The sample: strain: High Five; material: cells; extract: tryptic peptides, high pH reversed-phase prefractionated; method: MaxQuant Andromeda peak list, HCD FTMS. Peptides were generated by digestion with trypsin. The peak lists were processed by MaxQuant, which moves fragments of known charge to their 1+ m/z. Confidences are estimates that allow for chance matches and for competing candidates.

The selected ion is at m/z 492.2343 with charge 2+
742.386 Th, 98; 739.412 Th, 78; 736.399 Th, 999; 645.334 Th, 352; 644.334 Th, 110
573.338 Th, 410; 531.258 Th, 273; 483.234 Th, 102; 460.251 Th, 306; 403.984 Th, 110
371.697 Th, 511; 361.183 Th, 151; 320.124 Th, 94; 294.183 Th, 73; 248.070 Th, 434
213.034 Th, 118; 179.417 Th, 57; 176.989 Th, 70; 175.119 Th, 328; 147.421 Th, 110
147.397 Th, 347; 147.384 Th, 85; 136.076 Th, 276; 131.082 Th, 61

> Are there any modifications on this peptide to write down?
Yes, it carries carbamidomethylation on C2.

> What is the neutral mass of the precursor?
First m/z − 1.00728, then × 2: 982.454 Da.

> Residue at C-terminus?
It is arginine (R).

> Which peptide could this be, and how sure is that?
SC(cam)YLVADR, probability 0.99

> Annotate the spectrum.
736.399: y6 | 248.070: b2 | 573.338: y5 | 175.119: y1 | 460.251: y4 | 136.076: Imm-Y | 361.183: y3 | 483.234: precursor-H2O++